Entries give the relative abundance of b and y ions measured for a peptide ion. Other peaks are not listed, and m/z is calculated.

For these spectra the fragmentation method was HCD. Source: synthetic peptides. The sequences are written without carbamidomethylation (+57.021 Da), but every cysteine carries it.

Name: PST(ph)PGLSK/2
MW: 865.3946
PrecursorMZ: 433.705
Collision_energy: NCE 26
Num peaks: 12
147.113 12 y_1
185.092 11 b_2
234.145 22 y_2
251.155 12 y_5++
347.229 6 y_3
366.106 41 b_3
404.250 6 y_4
501.303 100 y_5
520.180 6 b_5
633.264 2 b_6
682.317 5 y_6
769.349 34 y_7

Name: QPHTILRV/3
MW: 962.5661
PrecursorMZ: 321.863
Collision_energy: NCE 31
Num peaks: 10
118.086 8 y_1
226.119 2 b_2
274.187 31 y_2
363.178 2 b_3
369.735 4 y_6++
387.271 100 y_3
464.225 17 b_4
500.355 29 y_4
601.403 27 y_5
738.462 6 y_6

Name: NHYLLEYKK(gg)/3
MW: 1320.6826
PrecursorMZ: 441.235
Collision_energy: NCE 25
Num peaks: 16
252.109 35 b_2
261.156 6 y_1
276.661 3 y_3++
321.174 4 b_5++
385.695 3 b_6++
389.251 7 y_2
415.172 36 b_3
528.257 98 b_4
552.314 23 y_3
604.327 100 y_8++
641.341 33 b_5
681.357 17 y_4
770.383 15 b_6
794.441 6 y_5
933.446 3 b_7
1061.542 1 b_8

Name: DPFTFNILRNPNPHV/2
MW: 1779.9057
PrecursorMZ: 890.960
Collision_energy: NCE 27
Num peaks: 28
213.087 2 b_2
255.145 4 y_2
352.198 38 y_3
360.155 3 b_3
461.203 5 b_4
563.294 11 y_5
608.271 2 b_5
609.817 2 b_10++
660.862 2 y_11++
677.337 5 y_6
711.386 6 y_12++
715.365 6 b_12++
722.314 3 b_6
763.891 2 b_13++
784.920 6 y_13++
832.421 25 b_14++
833.438 100 y_7
835.398 4 b_7
946.522 9 y_8
948.483 3 b_8
1059.606 3 y_9
1104.584 6 b_9
1173.649 6 y_10
1218.627 10 b_10
1315.679 3 b_11
1320.717 7 y_11
1421.765 4 y_12
1429.722 22 b_12

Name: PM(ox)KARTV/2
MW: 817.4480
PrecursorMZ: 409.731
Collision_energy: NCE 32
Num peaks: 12
118.086 2 y_1
219.134 3 y_2
245.095 17 b_2
287.687 4 y_5++
300.668 2 b_5++
351.192 3 b_6++
361.205 17 y_6++
375.235 5 y_3
446.272 38 y_4
574.367 100 y_5
600.329 1 b_5
721.403 31 y_6

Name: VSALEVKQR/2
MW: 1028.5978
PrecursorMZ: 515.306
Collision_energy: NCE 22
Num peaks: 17
175.119 9 y_1
187.108 13 b_2
258.145 20 b_3
303.178 19 y_2
371.229 10 b_4
386.737 23 y_6++
422.256 88 y_7++
431.272 22 y_3
465.772 100 y_8++
500.271 24 b_5
530.341 43 y_4
599.340 11 b_6
659.383 63 y_5
772.468 22 y_6
843.505 29 y_7
855.493 7 b_8
930.537 9 y_8

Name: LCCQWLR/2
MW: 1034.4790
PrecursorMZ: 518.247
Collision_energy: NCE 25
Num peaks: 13
175.119 13 y_1
274.122 34 b_2
288.203 9 y_2
381.689 5 y_5++
434.153 4 b_3
461.705 62 y_6++
474.282 13 y_3
562.211 2 b_4
602.341 15 y_4
748.291 4 b_5
762.372 100 y_5
861.375 2 b_6
922.402 28 y_6

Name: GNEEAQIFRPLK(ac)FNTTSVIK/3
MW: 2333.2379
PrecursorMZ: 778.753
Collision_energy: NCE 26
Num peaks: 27
147.113 6 y_1
172.072 22 b_2
260.197 8 y_2
301.114 16 b_3
430.157 8 b_4
446.297 2 y_4
501.194 8 b_5
547.345 1 y_5
629.253 4 b_6
645.377 5 y_11++
648.393 3 y_6
713.378 3 b_12++
723.427 26 y_12++
742.337 6 b_7
762.436 6 y_7
796.962 100 y_13++
853.504 69 y_14++
909.504 20 y_8
917.533 69 y_15++
953.051 83 y_16++
1017.573 42 y_17++
1045.506 4 b_9
1079.609 3 y_9
1082.094 18 y_18++
1192.694 1 y_10
1255.643 2 b_11
1289.746 8 y_11

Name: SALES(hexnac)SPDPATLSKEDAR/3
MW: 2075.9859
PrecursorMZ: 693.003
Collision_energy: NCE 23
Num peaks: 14
159.076 14 b_2
246.156 55 y_2
272.160 38 b_3
401.203 48 b_4
490.226 4 y_4
544.291 20 y_10++
650.331 100 y_12++
693.847 100 y_13++
838.902 11 y_14++
858.912 57 b_15++
903.424 14 y_15++
1087.574 53 y_10
1299.654 29 y_12
1386.686 5 y_13

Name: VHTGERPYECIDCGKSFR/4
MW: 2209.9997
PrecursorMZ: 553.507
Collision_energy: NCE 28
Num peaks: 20
175.119 3 y_1
237.135 35 b_2
297.672 1 y_5++
338.182 4 b_3
377.687 24 y_6++
409.219 11 y_3
524.246 25 b_5
535.257 3 b_9++
571.758 1 y_9++
594.336 6 y_5
615.272 4 b_10++
625.282 17 y_15+++
636.279 3 y_10++
658.965 100 y_16+++
704.651 4 y_17+++
729.328 7 b_12++
754.366 6 y_6
766.337 3 y_12++
869.393 7 y_7
937.420 3 y_15++

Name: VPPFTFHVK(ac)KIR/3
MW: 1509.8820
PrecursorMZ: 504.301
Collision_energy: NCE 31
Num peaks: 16
175.119 5 y_1
197.128 9 b_2
343.240 3 y_5++
411.769 4 y_6++
416.298 2 y_3
485.303 3 y_7++
535.827 15 y_8++
586.404 10 y_4
609.361 18 y_9++
657.888 100 y_10++
685.472 8 y_5
706.414 10 y_11++
822.531 9 y_6
969.599 6 y_7
1070.647 6 y_8
1217.715 1 y_9